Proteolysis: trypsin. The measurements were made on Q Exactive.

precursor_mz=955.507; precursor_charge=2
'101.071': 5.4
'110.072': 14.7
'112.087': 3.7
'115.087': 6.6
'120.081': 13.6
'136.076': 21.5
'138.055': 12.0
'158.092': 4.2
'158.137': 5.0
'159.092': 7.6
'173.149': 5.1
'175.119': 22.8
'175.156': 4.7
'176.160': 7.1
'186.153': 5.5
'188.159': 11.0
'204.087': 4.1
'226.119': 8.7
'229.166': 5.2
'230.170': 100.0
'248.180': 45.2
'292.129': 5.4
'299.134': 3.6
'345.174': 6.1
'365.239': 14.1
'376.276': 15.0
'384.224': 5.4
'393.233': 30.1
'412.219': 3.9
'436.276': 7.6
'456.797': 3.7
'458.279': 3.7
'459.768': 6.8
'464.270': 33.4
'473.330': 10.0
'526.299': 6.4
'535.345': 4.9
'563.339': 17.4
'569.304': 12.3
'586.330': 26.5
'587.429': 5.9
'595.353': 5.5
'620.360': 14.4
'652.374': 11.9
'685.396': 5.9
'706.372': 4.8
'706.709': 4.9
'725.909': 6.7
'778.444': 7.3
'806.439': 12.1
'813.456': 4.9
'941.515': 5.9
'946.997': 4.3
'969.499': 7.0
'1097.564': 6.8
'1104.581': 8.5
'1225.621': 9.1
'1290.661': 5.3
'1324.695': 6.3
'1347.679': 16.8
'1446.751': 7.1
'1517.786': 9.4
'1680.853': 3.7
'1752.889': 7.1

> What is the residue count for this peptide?
Residue count: 15.

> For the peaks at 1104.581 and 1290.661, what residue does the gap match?
The difference is 186.080, which corresponds to tryptophan (W), residue mass 186.079.

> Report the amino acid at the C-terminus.
Arginine, symbol R.

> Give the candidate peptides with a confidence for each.
(tmt)-YAVGWYQQVPGSGLR - 99%

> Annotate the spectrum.
230.170  whole tag
464.270  b(2)
393.233  b(1)
586.330  y(6)
175.119  y(1)
136.076  imm Y
563.339  b(3)
1347.679  y(12)
620.360  b(4)
365.239  a(1)
569.304  y(6)-NH3
806.439  b(5)
1517.786  y(14)
1225.621  b(8)
1104.581  y(10)
159.092  imm W
436.276  a(2)
778.444  a(5)
1446.751  y(13)
969.499  b(6)
1097.564  b(7)
1324.695  b(9)
941.515  y(9)
685.396  y(7)
101.071  imm Q
292.129  int. YQ
1290.661  y(11)
813.456  y(8)
535.345  a(3)
946.997  parent-NH3²⁺
158.092  y(1)-NH3
412.219  int. PGSGL
112.087  imm R-NH3
299.134  int. PGSG

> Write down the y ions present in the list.
y1, y6, y7, y8, y9, y10, y11, y12, y13 and y14.

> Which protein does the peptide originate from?
Ig lamda chain variable region (A0A6B9SE69), residues 34 to 48 (shared; other genes: 2).